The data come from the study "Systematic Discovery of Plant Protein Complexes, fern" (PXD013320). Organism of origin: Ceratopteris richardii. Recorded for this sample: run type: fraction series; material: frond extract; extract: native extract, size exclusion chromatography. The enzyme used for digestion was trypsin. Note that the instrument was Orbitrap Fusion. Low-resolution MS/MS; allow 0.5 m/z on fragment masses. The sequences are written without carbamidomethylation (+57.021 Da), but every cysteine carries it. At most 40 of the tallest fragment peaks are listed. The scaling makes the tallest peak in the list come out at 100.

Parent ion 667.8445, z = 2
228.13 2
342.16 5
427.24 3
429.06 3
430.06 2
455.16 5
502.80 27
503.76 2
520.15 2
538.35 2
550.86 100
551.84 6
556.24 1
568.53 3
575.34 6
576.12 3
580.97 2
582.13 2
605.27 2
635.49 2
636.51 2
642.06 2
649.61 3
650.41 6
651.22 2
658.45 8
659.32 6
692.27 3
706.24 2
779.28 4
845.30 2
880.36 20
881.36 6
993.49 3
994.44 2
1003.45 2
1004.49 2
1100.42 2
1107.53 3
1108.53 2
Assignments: [(605.27, "y5+"), (692.27, "y6+"), (779.28, "y7+"), (880.36, "y8+"), (993.49, "y9+"), (1107.53, "y10+"), (228.13, "b2+"), (342.16, "b3+"), (455.16, "b4+"), (556.24, "b5+"), (427.24, "a4+"), (658.45, "precursor-H2O++"), (881.36, "y8+ M+1"), (994.44, "y9+ M+1"), (1108.53, "y10+ M+1")]
Call: LNNITSSDTELK
Conf.: high
Elemental formula: C55H95N15O23
Calculated mass: 1333.6725 Da
Precursor error: +1.4 ppm
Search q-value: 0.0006
Observed mass: 1333.674 Da